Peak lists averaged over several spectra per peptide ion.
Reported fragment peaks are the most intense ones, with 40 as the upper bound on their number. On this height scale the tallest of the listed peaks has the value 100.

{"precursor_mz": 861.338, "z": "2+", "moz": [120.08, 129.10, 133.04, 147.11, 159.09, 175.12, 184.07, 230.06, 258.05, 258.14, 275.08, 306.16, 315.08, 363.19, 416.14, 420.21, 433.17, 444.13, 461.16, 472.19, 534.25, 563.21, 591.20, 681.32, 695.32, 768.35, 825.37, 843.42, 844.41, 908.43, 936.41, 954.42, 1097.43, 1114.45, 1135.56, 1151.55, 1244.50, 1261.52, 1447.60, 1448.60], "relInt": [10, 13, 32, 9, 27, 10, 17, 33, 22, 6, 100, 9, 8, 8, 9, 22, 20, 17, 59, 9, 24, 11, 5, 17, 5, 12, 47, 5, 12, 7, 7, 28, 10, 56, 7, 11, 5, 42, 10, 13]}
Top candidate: C(cam)NWFC(cam)EGSFNGSEK
Confidence in the match: 0.99
Mods: carbamidomethylation on C1 and carbamidomethylation on C5
Formula: C73H100N20O25S2
Bond coverage: 11 of 13
Annotation:
mz,ion
147.11,y1
363.19,y3
420.21,y4
534.25,y5
681.32,y6
768.35,y7
825.37,y8
954.42,y9
1114.45,y10
1261.52,y11
1447.60,y12
275.08,b2
461.16,b3
129.10,y1-H2O
258.14,y2-H2O
936.41,y9-H2O
1097.43,y10-NH3
1244.50,y11-NH3
258.05,b2-NH3
444.13,b3-NH3
591.20,b4-NH3
133.04,a1
433.17,a3
120.08,F immonium
159.09,W immonium
1448.60,y12 13C

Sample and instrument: Sampled organism(s): Homo sapiens. The fragments were produced by HCD.